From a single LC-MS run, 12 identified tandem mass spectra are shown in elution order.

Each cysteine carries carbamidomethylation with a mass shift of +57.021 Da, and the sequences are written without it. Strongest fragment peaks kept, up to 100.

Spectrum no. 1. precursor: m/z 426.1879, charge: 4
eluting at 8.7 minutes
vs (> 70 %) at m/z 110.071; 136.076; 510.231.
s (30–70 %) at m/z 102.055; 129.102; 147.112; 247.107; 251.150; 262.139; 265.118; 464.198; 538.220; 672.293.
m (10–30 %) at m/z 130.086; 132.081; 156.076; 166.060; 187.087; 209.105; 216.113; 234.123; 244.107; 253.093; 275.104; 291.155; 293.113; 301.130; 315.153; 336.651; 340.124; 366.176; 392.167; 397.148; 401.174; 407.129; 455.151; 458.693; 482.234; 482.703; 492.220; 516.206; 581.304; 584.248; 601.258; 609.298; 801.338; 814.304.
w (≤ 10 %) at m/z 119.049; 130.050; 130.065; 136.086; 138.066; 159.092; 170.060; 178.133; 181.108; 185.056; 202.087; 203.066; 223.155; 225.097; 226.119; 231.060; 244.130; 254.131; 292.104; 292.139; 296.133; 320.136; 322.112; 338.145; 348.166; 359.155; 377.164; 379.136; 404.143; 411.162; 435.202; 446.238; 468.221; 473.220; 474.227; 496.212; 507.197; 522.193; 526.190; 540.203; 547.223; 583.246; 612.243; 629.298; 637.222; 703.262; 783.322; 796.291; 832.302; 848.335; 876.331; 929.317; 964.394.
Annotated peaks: imm(E) (102.055); imm(H) (110.071); y1-H2O (129.102); y1-NH3 (130.086); imm(Y) (136.076); y1 (147.112); AH-CO internal (181.108); DS-H2O internal (185.056); DS internal (203.066); AH internal (209.105); a2 (223.155); HS internal (225.097); DD internal (231.060); y2-H2O (244.130); b2 (251.150); HD internal (253.093); y2 (262.139); EY-CO internal (265.118); EY-H2O internal (275.104); EY internal (293.113); AHS internal (296.133); y5++ (301.130); EAH-H2O internal (320.136); HDS-H2O internal (322.112); y6++ (336.651); EAH internal (338.145); HDS internal (340.124); b3-H2O (348.166); y3-H2O (359.155); b3 (366.176); y3 (377.164); y7-H2O++ (392.167); HDSG internal (397.148); y7++ (401.174); AHSD internal (411.162); b4-H2O (435.202); HSDD internal (455.151); y4 (464.198); a5 (482.234); y8++ (482.703); b5-H2O (492.220); b5 (510.231); y9-H2O++ (538.220); y9++ (547.223); a6 (581.304); y5-H2O (583.246); y5 (601.258); b6 (609.298); y6 (672.293); y7-H2O (783.322); y7 (801.338); y8 (964.394)
Matches: {"LHDSGVEYEAHSDDK": "high, 99%"}
Elemental formula: C71H104N20O29
Source protein: Sodium-coupled neutral amino acid transporter 4 (SLC38A4, Q969I6)

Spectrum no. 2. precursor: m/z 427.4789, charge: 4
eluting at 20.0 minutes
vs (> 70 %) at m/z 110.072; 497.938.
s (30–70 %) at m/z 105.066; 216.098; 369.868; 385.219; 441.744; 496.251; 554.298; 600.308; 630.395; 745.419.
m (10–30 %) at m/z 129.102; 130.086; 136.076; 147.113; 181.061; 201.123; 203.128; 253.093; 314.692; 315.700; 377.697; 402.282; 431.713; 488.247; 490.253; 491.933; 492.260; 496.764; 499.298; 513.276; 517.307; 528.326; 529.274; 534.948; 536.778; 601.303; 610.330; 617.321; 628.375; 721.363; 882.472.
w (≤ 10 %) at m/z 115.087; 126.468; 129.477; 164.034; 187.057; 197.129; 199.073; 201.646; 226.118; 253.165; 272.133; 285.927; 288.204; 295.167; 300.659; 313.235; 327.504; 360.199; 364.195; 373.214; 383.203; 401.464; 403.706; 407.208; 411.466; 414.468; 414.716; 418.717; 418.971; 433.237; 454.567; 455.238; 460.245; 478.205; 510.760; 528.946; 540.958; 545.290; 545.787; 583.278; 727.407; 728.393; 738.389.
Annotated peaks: imm(H) (110.072); y1-H2O (129.102); y1-NH3 (130.086); y1 (147.113); b2-NH3 (199.073); y3++ (201.646); b2 (216.098); PQ internal (226.118); HD internal (253.093); RD internal (272.133); b5++ (300.659); y5++ (315.700); y9+++ (369.868); y6++ (373.214); LRD internal (385.219); y3 (402.282); y7++ (441.744); y11+++ (460.245); DPQH internal (478.205); y8-H2O++ (496.764); y12+++ (497.938); y4-H2O (499.298); QLRD internal (513.276); y4 (517.307); y9-H2O++ (545.290); y9-NH3++ (545.787); y9++ (554.298); b5-NH3 (583.278); b5 (600.308); y5 (630.395); y6-H2O (727.407); y6-NH3 (728.393); y6 (745.419); y7 (882.472)
Matches: {"SQLRDPQHDLDRVK": "high, 99%"}
Elemental formula: C71H119N25O24

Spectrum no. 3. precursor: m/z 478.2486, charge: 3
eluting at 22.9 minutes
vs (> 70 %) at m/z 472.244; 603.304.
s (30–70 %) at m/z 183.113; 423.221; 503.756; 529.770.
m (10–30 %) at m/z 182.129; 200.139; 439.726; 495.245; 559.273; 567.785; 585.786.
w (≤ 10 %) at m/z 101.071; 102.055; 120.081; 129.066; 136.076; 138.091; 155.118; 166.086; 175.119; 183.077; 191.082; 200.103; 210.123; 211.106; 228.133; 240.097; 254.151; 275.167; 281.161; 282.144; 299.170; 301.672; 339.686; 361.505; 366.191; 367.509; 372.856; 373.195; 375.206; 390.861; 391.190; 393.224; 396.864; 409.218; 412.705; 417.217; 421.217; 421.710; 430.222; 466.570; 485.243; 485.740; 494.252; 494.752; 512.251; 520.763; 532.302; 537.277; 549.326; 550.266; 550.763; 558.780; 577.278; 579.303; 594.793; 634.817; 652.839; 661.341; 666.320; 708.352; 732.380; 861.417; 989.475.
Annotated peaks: a1 (101.071); imm(E) (102.055); imm(F) (120.081); y1 (166.086); AQ internal (200.103); a2 (200.139); b2-H2O (210.123); b2-NH3 (211.106); b2 (228.133); y4++ (275.167); b3-H2O (281.161); b3-NH3 (282.144); b3 (299.170); y5++ (339.686); y6++ (375.206); y3 (393.224); b4-H2O (409.218); y7++ (439.726); precursor-H2O+++ (472.244); y8-H2O++ (494.752); y8-NH3++ (495.245); y8++ (503.756); b9-NH3++ (512.251); b9++ (520.763); y4-NH3 (532.302); b5-H2O (537.277); y4 (549.326); y9-H2O++ (558.780); y9-NH3++ (559.273); y9++ (567.785); y10-NH3++ (594.793); y10++ (603.304); y11++ (652.839); y5-NH3 (661.341); b6-H2O (666.320); y6-NH3 (732.380); y7-NH3 (861.417); y8-NH3 (989.475)
Matches: {"QVAQQEAERARF": "high, 99%"}
Elemental formula: C60H97N21O20
Source protein: Prohibitin 1 (PHB1, P35232)

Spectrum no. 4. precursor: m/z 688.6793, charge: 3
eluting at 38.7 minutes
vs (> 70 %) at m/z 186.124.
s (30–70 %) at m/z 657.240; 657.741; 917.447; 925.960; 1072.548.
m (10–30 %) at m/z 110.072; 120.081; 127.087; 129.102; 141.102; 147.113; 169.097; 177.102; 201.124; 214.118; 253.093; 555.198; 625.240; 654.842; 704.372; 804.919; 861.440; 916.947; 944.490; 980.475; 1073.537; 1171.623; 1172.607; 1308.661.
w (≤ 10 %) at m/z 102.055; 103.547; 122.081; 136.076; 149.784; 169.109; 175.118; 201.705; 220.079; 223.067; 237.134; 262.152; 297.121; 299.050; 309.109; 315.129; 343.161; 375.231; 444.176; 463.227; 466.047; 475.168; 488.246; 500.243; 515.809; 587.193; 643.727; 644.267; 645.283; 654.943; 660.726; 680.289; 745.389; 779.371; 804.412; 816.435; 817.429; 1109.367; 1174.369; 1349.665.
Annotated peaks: imm(E) (102.055); imm(H) (110.072); y1 (175.118); a2 (186.124); LS internal (201.124); b2 (214.118); VH internal (237.134); y2 (262.152); ENA-H2O internal (297.121); ENA internal (315.129); b3 (343.161); y3 (375.231); y11++ (654.842); y12++ (704.372); y6 (745.389); y14++ (804.412); y7 (816.435); y15++ (861.440); y16-H2O++ (916.947); y16-NH3++ (917.447); y16++ (925.960); y8 (944.490); y9 (1072.548); y10 (1171.623); y11 (1308.661)
Matches: {"NVENAEVHVQQANQQLSR": "high, 99%"}
Elemental formula: C84H138N30O31
Source protein: Syntaxin-7 (STX7, O15400)

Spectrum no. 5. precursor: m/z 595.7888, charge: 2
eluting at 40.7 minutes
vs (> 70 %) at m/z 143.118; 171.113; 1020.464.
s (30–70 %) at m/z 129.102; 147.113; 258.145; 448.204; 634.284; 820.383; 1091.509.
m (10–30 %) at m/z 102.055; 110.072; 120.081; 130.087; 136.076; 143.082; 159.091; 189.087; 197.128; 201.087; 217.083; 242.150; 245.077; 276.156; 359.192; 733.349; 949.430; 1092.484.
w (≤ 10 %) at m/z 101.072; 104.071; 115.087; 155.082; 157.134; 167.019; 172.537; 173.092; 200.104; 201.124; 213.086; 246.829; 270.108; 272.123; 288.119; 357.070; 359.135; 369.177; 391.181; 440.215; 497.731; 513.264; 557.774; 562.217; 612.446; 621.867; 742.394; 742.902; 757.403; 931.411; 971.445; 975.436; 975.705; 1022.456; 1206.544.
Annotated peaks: imm(E) (102.055); AA-CO internal (115.087); y1-H2O (129.102); y1-NH3 (130.087); AA internal (143.082); a2 (143.118); y1 (147.113); imm(W) (159.091); b2 (171.113); AE-CO internal (173.092); ES-CO internal (189.087); AE internal (201.087); ES internal (217.083); b3 (242.150); DE internal (245.077); y2-H2O (258.145); AES-H2O internal (270.108); AAE internal (272.123); y2 (276.156); AES internal (288.119); WGD internal (359.135); y3 (391.181); b5-H2O (440.215); y4 (448.204); y5 (634.284); y6 (733.349); y7 (820.383); y8-H2O (931.411); y8 (949.430); y9 (1020.464); y10 (1091.509)
Matches: {"VAAESVWGDEK": "high, 99%"}
Elemental formula: C52H79N13O19
Source protein: Gap junction beta-1 protein (GJB1, P08034)

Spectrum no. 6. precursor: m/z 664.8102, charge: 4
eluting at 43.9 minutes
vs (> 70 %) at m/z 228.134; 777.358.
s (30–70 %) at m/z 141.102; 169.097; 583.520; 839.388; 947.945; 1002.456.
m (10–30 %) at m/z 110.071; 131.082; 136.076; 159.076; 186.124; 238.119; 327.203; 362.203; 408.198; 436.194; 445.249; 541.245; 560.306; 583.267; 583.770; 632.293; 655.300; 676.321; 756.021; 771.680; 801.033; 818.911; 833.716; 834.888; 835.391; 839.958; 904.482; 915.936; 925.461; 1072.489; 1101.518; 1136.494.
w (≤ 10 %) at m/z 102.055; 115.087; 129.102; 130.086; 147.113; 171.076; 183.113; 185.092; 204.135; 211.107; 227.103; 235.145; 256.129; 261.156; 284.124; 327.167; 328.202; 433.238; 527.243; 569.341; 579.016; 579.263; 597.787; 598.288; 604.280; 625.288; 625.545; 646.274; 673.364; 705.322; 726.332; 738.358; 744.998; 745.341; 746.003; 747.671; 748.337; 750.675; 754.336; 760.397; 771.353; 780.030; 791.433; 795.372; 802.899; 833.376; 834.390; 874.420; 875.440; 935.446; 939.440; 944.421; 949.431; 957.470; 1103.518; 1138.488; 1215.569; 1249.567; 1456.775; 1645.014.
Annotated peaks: imm(E) (102.055); imm(H) (110.071); a2 (131.082); b2 (159.076); a3 (228.134); b3-H2O (238.119); b3 (256.129); PEG internal (284.124); b4 (327.167); PGSGH internal (436.194); y4 (445.249); b8 (625.288); y18+++ (632.293); y6 (673.364); y22+++ (744.998); y7 (760.397); y23+++ (777.358); y24+++ (801.033); y25+++ (833.376); y25+++ 13C (833.716); y16++ (834.888); y16++ 13C (835.391); y18-CH4SO++ (915.936); y18-NH3++ (939.440); y18++ (947.945); y9-CH4SO (957.470); y10 (1136.494); y11 (1249.567)
Matches: {"ASPAPGSGHPEGPGAHLDM[+15.9949]NSLDRAQA": "fairly high, 90%"}
Elemental formula: C109H170N36O40S
Source protein: Mitochondrial import receptor subunit TOM70 (TOMM70, O94826)

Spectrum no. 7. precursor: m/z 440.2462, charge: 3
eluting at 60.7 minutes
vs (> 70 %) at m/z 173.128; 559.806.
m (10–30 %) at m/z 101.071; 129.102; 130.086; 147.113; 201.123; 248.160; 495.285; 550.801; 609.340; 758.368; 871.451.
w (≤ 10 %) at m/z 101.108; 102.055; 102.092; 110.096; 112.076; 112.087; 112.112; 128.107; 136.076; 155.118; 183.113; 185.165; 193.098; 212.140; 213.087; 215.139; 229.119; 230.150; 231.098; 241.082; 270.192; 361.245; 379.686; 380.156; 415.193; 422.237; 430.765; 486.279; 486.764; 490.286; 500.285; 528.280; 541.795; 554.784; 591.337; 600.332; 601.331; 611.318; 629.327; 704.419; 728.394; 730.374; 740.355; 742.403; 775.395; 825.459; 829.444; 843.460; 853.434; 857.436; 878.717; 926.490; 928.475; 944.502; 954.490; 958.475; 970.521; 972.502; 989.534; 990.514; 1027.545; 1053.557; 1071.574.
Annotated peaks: imm(K) (101.108); imm(E) (102.055); imm(R-NH3) (112.087); y1-H2O (129.102); y1-NH3 (130.086); y1 (147.113); a2 (173.128); b2-H2O (183.113); b2 (201.123); TE-H2O internal (213.087); LT internal (215.139); VE internal (229.119); y2-H2O (230.150); TE internal (231.098); y2 (248.160); RL internal (270.192); y3 (361.245); EER internal (415.193); y7++ (430.765); y8-H2O++ (486.279); y4 (490.286); y8++ (495.285); ERLT internal (500.285); EERL internal (528.280); y9-H2O++ (550.801); y9++ (559.806); y5 (591.337); y10-H2O++ (600.332); y10++ (609.340); y6 (704.419); b6 (728.394); b7 (829.444); b8 (958.475); b9-H2O (1053.557); b9 (1071.574)
Matches: {"TVEERLTELTK": "high, 99%"}
Elemental formula: C56H99N15O21
Source protein: Cytoskeleton-associated protein 4 (CKAP4, Q07065)

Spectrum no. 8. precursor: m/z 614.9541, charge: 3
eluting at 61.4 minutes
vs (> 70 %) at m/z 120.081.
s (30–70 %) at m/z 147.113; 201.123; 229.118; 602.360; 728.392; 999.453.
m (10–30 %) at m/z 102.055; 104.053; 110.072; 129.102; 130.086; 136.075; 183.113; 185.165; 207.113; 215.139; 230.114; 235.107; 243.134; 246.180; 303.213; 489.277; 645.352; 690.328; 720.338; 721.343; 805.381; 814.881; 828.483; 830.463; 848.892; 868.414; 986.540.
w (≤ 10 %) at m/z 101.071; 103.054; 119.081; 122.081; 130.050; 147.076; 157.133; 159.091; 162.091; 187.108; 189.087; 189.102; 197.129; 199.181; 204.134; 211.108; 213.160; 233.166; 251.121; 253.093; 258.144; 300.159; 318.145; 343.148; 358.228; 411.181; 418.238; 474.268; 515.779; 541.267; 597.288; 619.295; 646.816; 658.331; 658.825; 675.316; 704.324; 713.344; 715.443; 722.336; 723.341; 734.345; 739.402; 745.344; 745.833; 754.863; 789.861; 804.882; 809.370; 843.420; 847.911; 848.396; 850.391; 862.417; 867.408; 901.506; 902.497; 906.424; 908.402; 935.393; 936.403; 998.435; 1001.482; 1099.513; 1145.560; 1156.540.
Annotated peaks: imm(Q) (101.071); imm(E) (102.055); imm(M) (104.053); imm(F) (120.081); y1-H2O (129.102); y1-NH3 (130.086); y1 (147.113); a2 (207.113); b2 (235.107); y2 (303.213); b3-H2O (318.145); y6++ (358.228); y3 (418.238); y4 (489.277); y9++ (515.779); y5 (602.360); y11++ (646.816); y12-CH4SO++ (658.331); y12++ (690.328); y6 (715.443); y13-H2O++ (745.344); y13-NH3++ (745.833); y14++ (804.882); y7 (830.463); y15++ (848.396); y8 (901.506); y10 (1145.560)
Matches: {"FSTQSM[+15.9949]DEADILADRK": "high, 99%"}
Elemental formula: C76H123N21O30S
Source protein: ATP-binding cassette sub-family A member 6 (ABCA6, Q8N139)

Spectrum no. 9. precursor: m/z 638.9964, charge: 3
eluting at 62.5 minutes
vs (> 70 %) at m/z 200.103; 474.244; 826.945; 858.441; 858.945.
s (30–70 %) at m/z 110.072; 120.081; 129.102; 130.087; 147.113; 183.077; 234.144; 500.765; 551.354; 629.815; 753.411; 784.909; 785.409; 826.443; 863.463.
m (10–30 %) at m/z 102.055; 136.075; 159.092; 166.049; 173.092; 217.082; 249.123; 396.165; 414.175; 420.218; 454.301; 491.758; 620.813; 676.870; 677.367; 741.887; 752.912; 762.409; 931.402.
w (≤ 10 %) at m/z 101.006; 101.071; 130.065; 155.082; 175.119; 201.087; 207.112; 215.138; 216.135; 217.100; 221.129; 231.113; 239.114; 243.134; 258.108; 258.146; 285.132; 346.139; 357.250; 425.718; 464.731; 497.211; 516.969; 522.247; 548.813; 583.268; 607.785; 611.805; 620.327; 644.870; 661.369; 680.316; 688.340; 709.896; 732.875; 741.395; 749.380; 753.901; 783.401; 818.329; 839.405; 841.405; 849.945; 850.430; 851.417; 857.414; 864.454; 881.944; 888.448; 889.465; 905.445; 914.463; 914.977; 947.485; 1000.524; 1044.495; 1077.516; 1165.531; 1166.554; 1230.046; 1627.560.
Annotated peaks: imm(Q) (101.071); imm(E) (102.055); imm(F) (120.081); y1-H2O (129.102); y1-NH3 (130.087); y1 (147.113); b2-NH3 (183.077); b2 (200.103); y3 (357.250); y4 (454.301); y5 (551.354); y10++ (620.327); y11-CH4SO++ (644.870); y11++ (676.870); y12-NH3++ (732.875); y12++ (741.395); y13-CH4SO++ (752.912); y13-CH4SO++ 13C (753.411); y13++ (784.909); y13++ 13C (785.409); y14-CH4SO++ (826.443); y14-CH4SO++ 13C (826.945); y14++ (858.441); y14++ 13C (858.945)
Matches: {"AQFSEIQM[+15.9949]ERQPPPLK": "high, 99%"}
Elemental formula: C84H135N23O26S
Source protein: Thiol S-methyltransferase TMT1B (TMT1B, Q6UX53)

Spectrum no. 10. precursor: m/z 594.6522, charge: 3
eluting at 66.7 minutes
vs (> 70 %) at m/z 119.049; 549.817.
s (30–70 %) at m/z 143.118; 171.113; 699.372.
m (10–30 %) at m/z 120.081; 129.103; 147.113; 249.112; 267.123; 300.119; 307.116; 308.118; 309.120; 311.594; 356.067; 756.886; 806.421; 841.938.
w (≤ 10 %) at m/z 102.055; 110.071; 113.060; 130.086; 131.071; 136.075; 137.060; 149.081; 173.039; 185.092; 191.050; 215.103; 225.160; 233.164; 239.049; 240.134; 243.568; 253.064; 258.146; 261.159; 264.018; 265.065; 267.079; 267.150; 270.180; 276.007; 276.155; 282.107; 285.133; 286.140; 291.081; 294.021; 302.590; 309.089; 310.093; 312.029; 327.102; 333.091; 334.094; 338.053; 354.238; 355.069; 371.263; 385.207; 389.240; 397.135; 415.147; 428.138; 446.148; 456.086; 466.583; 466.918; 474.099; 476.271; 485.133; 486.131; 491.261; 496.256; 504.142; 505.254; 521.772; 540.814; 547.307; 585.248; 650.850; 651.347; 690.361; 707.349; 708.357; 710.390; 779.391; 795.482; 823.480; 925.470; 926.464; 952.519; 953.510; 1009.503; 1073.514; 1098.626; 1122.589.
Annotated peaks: imm(E) (102.055); y1-H2O (129.103); y1-NH3 (130.086); a2 (143.118); y1 (147.113); b2 (171.113); PS internal (185.092); VD internal (215.103); y2-H2O (258.146); b3 (270.180); y2 (276.155); DPS-H2O internal (282.107); AVD internal (286.140); DPS internal (300.119); b4 (385.207); y3 (389.240); DPSD internal (415.147); y4 (476.271); y10-H2O++ (540.814); y5 (547.307); y10++ (549.817); y12++ (650.850); y12++ 13C (651.347); y13-H2O++ (690.361); y13++ (699.372); y14++ (756.886); y15++ (806.421); y16++ (841.938); y10 (1098.626)
Matches: {"VAVDPSDPRAVQASIEK": "high, 99%"}
Elemental formula: C76H128N22O27
Source protein: Probable thioesterase PNKD (PNKD, Q8N490)

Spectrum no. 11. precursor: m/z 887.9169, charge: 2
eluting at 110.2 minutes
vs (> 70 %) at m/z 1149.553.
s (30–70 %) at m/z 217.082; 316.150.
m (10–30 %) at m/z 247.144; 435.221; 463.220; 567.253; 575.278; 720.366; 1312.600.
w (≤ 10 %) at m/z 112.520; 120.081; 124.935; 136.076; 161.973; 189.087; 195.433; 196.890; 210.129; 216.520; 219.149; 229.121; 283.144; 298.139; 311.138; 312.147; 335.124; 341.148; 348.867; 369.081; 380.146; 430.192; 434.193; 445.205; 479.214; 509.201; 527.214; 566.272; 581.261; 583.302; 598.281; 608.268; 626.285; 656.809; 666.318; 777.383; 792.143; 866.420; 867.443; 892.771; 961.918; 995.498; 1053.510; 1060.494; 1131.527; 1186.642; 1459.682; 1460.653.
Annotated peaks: imm(F) (120.081); imm(Y) (136.076); a2 (189.087); b2 (217.082); VF-CO internal (219.149); VF internal (247.144); FY-CO internal (283.144); b3-H2O (298.139); FY internal (311.138); b3 (316.150); GPGE internal (341.148); y5 (430.192); a4 (435.221); b4-H2O (445.205); b4 (463.220); y12-H2O++ (566.272); y6 (567.253); y12++ (575.278); b5-H2O (608.268); b5 (626.285); y13++ (656.809); y7 (666.318); y9 (866.420); y10 (995.498); y12-H2O (1131.527); y12 (1149.553); y13 (1312.600); y14 (1459.682)
Matches: {"SEVFYPGETVVHGPGEA": "high, 99%"}
Elemental formula: C80H115N19O27
Source protein: Sigma non-opioid intracellular receptor 1 (SIGMAR1, Q99720)

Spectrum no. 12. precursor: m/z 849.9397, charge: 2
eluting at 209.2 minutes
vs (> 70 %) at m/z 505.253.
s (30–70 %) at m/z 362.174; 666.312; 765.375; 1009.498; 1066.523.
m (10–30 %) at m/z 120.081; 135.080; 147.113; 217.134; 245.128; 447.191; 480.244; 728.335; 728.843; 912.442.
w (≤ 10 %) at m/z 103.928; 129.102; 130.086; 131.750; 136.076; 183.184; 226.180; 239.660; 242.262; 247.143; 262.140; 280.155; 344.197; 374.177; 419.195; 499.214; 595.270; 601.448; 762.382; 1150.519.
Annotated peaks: imm(F) (120.081); y1-H2O (129.102); y1-NH3 (130.086); imm(Y) (136.076); y1 (147.113); PF-CO internal (217.134); PF internal (245.128); FV internal (247.143); y2 (262.140); PFV internal (344.197); y4 (480.244); y9++ (505.253); y5 (595.270); y6 (666.312); y7 (765.375); y8 (912.442); y9 (1009.498); y10 (1066.523)
Matches: {"[+43.0058]-GIKKYGPFVADFADK": "fairly high, 90%"}
Elemental formula: C80H119N19O22
Source protein: ATP synthase peripheral stalk subunit b, mitochondrial (ATP5PB, P24539)

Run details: The specimen is from Homo sapiens. Conditions of this sample: method: Q Exactive, LC-MS/MS. The technique used to fragment the peptides was HCD.